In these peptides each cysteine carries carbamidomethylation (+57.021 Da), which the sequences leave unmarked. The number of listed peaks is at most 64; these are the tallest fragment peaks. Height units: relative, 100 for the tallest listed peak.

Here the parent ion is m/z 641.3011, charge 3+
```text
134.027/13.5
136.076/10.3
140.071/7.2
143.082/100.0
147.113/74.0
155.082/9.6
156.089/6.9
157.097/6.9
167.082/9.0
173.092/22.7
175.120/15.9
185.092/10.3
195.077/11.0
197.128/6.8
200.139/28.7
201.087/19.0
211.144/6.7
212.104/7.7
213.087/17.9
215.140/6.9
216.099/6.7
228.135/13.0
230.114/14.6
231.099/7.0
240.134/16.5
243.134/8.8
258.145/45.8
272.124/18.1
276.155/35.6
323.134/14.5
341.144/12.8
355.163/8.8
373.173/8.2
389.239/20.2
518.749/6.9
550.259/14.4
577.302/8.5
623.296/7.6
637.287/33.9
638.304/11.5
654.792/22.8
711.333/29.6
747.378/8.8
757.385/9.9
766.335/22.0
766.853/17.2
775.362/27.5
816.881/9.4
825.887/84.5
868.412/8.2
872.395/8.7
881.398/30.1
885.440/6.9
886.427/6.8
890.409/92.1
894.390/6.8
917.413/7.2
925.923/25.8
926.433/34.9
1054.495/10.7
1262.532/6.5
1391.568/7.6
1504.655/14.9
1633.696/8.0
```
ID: no confident match

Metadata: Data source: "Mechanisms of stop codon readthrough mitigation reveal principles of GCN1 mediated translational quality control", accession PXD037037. The study's record names Caenorhabditis elegans and Homo sapiens. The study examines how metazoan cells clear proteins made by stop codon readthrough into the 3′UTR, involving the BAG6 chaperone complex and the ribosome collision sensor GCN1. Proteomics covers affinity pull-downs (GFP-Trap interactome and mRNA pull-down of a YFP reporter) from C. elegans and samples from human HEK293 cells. Protease for the digest: trypsin. Run on Q Exactive HF, fragmented with HCD.